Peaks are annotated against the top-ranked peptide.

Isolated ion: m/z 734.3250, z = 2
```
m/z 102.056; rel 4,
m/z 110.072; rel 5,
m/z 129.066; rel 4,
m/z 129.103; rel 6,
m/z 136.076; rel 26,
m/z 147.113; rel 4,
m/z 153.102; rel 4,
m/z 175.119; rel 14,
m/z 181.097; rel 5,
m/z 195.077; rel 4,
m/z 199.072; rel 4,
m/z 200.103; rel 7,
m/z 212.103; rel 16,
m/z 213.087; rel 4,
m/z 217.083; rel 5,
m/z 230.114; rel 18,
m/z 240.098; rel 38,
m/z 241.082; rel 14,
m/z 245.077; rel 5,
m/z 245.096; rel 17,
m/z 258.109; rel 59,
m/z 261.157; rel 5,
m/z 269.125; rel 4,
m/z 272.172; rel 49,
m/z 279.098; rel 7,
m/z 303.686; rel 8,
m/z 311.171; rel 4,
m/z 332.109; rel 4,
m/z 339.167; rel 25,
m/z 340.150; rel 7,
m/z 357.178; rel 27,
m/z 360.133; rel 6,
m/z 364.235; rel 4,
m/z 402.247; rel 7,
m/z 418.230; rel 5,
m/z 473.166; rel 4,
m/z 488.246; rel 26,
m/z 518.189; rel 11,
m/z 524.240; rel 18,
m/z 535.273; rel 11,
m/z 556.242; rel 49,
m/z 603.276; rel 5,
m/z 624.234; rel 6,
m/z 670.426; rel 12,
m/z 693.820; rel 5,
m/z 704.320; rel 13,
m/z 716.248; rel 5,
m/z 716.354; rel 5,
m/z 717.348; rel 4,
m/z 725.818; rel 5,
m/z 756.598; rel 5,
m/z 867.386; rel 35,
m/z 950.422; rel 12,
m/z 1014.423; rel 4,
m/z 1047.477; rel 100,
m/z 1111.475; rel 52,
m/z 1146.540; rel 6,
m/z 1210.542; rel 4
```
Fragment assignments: 102.056 [imm. E]; 136.076 [imm. Y]; 175.119 [y1]; 199.072 [int(TD-18)]; 217.083 [int(TD)]; 230.114 [a2]; 240.098 [b2-18]; 241.082 [b2-17]; 245.096 [int(PM(ox))]; 258.109 [b2]; 272.172 [y2]; 332.109 [int(DSE)]; 339.167 [b3-18]; 340.150 [b3-17]; 357.178 [b3]; 488.246 [y4]; 524.240 [y9-64^2]; 556.242 [y9^2]; 603.276 [y5]; 624.234 [int(PM(ox)YTD)]; 704.320 [y6]; 725.818 [precursor-17^2]; 867.386 [y7]; 950.422 [y8-64]; 1014.423 [y8]; 1047.477 [y9-64]; 1111.475 [y9]; 1146.540 [y10-64]; 1210.542 [y10]
Sequences that fit:
1. QEVPM(ox)YTDSEPR (confidence 99%)
Mass error: +0.5 ppm
Explained intensity: 79%
Protein: Constitutive coactivator of peroxisome proliferator-activated receptor gamma (FAM120B, Q96EK7)
Organism: Homo sapiens
Measured neutral mass: 1466.635 Da

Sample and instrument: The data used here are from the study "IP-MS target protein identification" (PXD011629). Conditions of this sample: material: SDS-PAGE gel band of immunoprecipitate; treatment: immunoprecipitation with monoclonal antibody; extract: antibody pull-down, in-gel digest. The enzyme used for digestion was trypsin. Note that fragmentation was by HCD.